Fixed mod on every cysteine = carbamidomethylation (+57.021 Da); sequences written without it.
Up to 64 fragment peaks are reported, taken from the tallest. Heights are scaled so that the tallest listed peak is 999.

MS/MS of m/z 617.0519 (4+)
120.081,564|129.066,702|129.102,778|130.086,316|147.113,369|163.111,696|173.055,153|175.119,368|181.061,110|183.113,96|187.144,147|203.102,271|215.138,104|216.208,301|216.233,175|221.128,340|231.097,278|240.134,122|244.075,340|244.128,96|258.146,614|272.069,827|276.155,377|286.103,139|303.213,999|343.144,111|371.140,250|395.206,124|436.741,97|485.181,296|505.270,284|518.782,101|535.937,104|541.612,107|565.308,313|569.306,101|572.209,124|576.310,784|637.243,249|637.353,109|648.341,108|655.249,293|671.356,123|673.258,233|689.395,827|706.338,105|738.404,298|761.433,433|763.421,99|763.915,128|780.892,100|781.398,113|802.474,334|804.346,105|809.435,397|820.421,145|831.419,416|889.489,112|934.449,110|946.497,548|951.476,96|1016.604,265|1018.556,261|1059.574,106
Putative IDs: {"QCVDSTLTEEDKIHATTFIEK": "90%"}
Mods: only the fixed ones | Calculated mass: 2464.1792 Da | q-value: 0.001 | Measured neutral mass: 2464.178 Da | Residues whose order the peaks leave open: Q1-L7, E9-K12, T17-I19
Matched peaks: imm. F (120.08), y1-18 (129.10), y1-17 (130.09), y1 (147.11), y2-18 (258.15), b2-17 (272.07), y2 (276.16), b3-17 (371.14), b4-18 (485.18), b5-18 (572.21), y5 (637.35), b6-18 (673.26), y6 (738.40), y13^2 (780.89), y13^2+i (781.40), b7 (804.35), y7 (809.44), y14^2 (831.42), y8 (946.50), y9 (1059.57)

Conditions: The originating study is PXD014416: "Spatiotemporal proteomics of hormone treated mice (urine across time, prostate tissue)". The sample was taken from Mus musculus. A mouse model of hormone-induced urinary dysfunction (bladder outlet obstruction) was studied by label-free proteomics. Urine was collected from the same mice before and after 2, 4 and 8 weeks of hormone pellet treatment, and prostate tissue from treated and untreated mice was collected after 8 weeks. Sample details: material: urine; treatment: untreated (before hormone pellet); time: 0 weeks. Proteolysis was carried out with trypsin. Fragmentation was carried out by HCD, with Q Exactive as the instrument.